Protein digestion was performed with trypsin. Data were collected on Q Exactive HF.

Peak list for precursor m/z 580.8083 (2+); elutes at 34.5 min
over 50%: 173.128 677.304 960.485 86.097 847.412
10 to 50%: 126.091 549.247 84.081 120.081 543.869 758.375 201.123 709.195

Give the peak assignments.
549.247 -> y4, 677.304 -> y5 +Q, 847.412 -> y6 +K(+42.01), 960.485 -> y7 +L, 201.123 -> b2 +TV, 173.128 -> a2, 86.097 -> imm. L/I, 126.091 -> imm. K(ac)-NH3

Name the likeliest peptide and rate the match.
TVLK(+42.01)QEMNR (very strong)